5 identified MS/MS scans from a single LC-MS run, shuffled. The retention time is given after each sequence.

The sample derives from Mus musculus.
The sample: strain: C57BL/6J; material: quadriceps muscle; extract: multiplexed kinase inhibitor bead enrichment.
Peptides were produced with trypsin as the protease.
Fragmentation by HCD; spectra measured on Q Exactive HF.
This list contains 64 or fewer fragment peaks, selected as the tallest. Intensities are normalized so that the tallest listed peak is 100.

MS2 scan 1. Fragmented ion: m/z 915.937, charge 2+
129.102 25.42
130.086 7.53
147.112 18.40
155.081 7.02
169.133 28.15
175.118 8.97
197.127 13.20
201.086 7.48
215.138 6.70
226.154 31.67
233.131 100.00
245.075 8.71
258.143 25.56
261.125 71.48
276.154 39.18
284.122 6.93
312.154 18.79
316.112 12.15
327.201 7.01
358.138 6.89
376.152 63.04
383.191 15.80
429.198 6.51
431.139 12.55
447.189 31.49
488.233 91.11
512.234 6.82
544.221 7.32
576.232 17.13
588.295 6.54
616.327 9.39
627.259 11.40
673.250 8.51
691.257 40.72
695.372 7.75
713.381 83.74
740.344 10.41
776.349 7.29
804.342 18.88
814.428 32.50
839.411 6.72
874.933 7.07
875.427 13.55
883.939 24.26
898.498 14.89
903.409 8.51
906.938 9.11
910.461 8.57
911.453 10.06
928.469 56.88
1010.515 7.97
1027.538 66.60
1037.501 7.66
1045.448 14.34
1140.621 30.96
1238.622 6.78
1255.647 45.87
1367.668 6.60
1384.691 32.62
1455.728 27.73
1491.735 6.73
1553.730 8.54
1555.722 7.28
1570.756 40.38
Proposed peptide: M[+15.9949]LDAEDIVNTPKPDEK
Confidence in the match: 0.99
Ions assigned: 129.102 is y1-H2O | 130.086 is y1-NH3 | 147.112 is y1 | 197.127 is b2-CH4SO | 201.086 is int(AE) | 226.154 is int(PK) | 233.131 is a2 | 245.075 is int(ED) | 258.143 is y2-H2O | 261.125 is b2 | 276.154 is y2 | 312.154 is b3-CH4SO | 316.112 is int(DAE) | 327.201 is int(IVN) | 358.138 is b3-H2O | 376.152 is b3 | 383.191 is b4-CH4SO | 429.198 is int(LDAE) | 431.139 is int(DAED) | 447.189 is b4 | 488.233 is y4 | 512.234 is b5-CH4SO | 576.232 is b5 | 616.327 is y5 | 627.259 is b6-CH4SO | 673.250 is b6-H2O | 691.257 is b6 | 695.372 is y6-H2O | 713.381 is y6 | 740.344 is b7-CH4SO | 776.349 is a7 | 804.342 is b7 | 814.428 is y7 | 839.411 is b8-CH4SO | 883.939 is parent-CH4SO++ | 903.409 is b8 | 906.938 is parent-H2O++ | 910.461 is y8-H2O | 928.469 is y8 | 1010.515 is y9-NH3 | 1027.538 is y9 | 1140.621 is y10 | 1238.622 is y11-NH3 | 1255.647 is y11 | 1367.668 is y12-NH3 | 1384.691 is y12 | 1455.728 is y13 | 1491.735 is b14-CH4SO | 1553.730 is y14-NH3 | 1555.722 is b14 | 1570.756 is y14
tR = 56.4 min

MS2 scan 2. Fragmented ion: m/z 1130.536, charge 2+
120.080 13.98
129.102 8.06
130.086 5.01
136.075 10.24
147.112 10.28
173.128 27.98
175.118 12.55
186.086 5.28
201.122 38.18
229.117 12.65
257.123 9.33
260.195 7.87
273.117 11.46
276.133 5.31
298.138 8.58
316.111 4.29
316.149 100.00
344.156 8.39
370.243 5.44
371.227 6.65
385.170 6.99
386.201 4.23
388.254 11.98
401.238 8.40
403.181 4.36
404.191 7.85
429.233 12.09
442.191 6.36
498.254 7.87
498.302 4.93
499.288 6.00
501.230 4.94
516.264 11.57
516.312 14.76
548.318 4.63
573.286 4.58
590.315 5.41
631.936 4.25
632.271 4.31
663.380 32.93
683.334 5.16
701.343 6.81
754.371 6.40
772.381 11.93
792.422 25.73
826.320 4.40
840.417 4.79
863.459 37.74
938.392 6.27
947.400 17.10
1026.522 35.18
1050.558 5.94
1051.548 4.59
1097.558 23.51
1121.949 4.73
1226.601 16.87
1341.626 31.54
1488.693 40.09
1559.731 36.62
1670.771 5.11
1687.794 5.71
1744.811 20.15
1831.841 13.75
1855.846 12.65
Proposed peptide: SLDLSGQAFDEAYAEFQQLK
Confidence in the match: 0.99
Ions assigned: 120.080 is immonium F | 129.102 is y1-H2O | 130.086 is y1-NH3 | 136.075 is immonium Y | 147.112 is y1 | 173.128 is a2 | 186.086 is int(GQ) | 201.122 is b2 | 229.117 is int(LD) | 257.123 is int(QQ) | 260.195 is y2 | 273.117 is int(SGQ) | 276.133 is int(FQ) | 298.138 is b3-H2O | 316.111 is int(DEA) | 316.149 is b3 | 344.156 is int(SGQA) | 370.243 is y3-H2O | 371.227 is y3-NH3 | 386.201 is int(LSGQ) | 388.254 is y3 | 401.238 is a4 | 404.191 is int(FQQ) | 429.233 is b4 | 498.254 is b5-H2O | 498.302 is y4-H2O | 499.288 is y4-NH3 | 516.264 is b5 | 516.312 is y4 | 573.286 is b6 | 663.380 is y5 | 683.334 is b7-H2O | 701.343 is b7 | 754.371 is b8-H2O | 772.381 is b8 | 792.422 is y6 | 863.459 is y7 | 1026.522 is y8 | 1097.558 is y9 | 1226.601 is y10 | 1341.626 is y11 | 1488.693 is y12 | 1559.731 is y13 | 1670.771 is y14-NH3 | 1687.794 is y14 | 1744.811 is y15 | 1831.841 is y16
tR = 119.1 min

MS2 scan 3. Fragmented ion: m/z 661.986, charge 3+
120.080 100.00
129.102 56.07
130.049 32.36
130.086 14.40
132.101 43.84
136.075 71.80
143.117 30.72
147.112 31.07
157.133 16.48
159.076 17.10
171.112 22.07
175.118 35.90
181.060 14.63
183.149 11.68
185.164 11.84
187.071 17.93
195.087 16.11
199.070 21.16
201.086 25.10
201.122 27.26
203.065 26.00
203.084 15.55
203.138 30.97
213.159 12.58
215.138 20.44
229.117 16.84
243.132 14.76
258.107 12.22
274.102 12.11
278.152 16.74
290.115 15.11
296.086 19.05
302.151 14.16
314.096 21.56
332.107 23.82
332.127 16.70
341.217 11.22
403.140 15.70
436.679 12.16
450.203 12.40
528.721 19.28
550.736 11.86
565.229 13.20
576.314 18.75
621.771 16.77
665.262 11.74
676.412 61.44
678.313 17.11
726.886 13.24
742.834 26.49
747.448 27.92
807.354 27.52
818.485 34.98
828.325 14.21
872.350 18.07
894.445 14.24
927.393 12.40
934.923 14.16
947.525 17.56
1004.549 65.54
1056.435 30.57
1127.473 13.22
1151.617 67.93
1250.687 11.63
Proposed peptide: [+42.0106]-SSDAEMAVFGEAAPYLRK
Confidence in the match: 0.99
Ions assigned: 120.080 is immonium F | 129.102 is y1-H2O | 130.049 is b1 | 130.086 is y1-NH3 | 136.075 is immonium Y | 143.117 is int(AV-CO) | 147.112 is y1 | 159.076 is int(DA-CO) | 171.112 is int(AV) | 187.071 is int(DA) | 199.070 is b2-H2O | 201.086 is int(AE) | 203.065 is int(SD) | 203.084 is int(MA) | 258.107 is int(GEA) | 274.102 is int(SDA) | 302.151 is int(MAV) | 314.096 is b3-H2O | 332.107 is b3 | 332.127 is int(AEM) | 403.140 is b4 | 576.314 is y10++ | 676.412 is y5 | 726.886 is y13++ | 747.448 is y6 | 818.485 is y7 | 947.525 is y8 | 1004.549 is y9 | 1151.617 is y10 | 1250.687 is y11
tR = 104.9 min

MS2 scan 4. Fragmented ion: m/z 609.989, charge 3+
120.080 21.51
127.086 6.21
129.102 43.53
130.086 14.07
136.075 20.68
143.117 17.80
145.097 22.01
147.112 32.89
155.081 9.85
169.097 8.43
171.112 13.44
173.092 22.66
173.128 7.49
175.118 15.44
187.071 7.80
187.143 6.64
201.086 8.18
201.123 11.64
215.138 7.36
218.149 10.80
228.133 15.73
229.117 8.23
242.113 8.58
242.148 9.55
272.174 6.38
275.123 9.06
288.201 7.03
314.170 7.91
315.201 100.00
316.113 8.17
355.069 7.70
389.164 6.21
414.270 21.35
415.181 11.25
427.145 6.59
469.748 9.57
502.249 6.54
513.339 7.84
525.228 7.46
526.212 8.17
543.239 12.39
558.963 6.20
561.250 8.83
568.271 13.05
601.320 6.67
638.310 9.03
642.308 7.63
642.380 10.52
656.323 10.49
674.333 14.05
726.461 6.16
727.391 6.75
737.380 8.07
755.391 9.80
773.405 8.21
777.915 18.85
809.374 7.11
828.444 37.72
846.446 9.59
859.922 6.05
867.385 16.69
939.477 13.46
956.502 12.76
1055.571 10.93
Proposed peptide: ATSTAELVVQGEEVVPAK
Confidence in the match: 0.99
Ions assigned: 129.102 is y1-H2O | 130.086 is y1-NH3 | 145.097 is a2 | 147.112 is y1 | 155.081 is b2-H2O | 169.097 is int(PA) | 173.092 is b2 | 187.071 is int(GE) | 201.086 is int(AE) | 201.123 is y2-NH3 | 218.149 is y2 | 228.133 is int(VQ) | 229.117 is int(EV) | 242.113 is b3-H2O | 314.170 is int(AEL) | 315.201 is y3 | 316.113 is int(GEE) | 389.164 is int(STAE) | 414.270 is y4 | 415.181 is int(GEEV) | 469.748 is y9-H2O++ | 513.339 is y5 | 543.239 is b6-H2O | 561.250 is b6 | 642.380 is y6 | 656.323 is b7-H2O | 674.333 is b7 | 755.391 is b8-H2O | 773.405 is b8 | 828.444 is y8 | 939.477 is y9-NH3 | 956.502 is y9 | 1055.571 is y10
tR = 73.5 min

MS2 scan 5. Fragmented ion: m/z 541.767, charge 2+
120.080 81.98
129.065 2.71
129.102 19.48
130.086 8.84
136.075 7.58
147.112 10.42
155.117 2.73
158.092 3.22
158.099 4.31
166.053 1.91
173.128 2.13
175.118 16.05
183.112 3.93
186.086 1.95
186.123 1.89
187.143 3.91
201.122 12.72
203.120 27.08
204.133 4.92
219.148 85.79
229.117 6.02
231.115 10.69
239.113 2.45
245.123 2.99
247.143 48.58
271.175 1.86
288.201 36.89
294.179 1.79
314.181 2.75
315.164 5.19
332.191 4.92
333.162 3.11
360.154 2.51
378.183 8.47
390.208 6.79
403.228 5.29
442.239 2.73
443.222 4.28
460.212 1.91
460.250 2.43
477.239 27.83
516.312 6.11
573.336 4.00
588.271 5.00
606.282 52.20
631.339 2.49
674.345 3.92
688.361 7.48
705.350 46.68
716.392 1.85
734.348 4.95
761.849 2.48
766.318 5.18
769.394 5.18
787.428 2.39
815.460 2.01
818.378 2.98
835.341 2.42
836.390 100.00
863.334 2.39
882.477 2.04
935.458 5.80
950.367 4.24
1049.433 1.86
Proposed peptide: FVMVESGASR
Confidence in the match: 0.99
Ions assigned: 120.080 is immonium F | 129.065 is int(GA) | 158.092 is y1-NH3 | 175.118 is y1 | 201.122 is int(VE-CO) | 203.120 is int(VM-CO) | 219.148 is a2 | 229.117 is int(VE) | 231.115 is int(VM) | 245.123 is y2-NH3 | 247.143 is b2 | 360.154 is int(MVE) | 378.183 is b3 | 390.208 is y4 | 460.212 is y5-NH3 | 477.239 is y5 | 588.271 is y6-H2O | 606.282 is y6 | 705.350 is y7 | 818.378 is y8-H2O | 836.390 is y8 | 935.458 is y9
tR = 39.7 min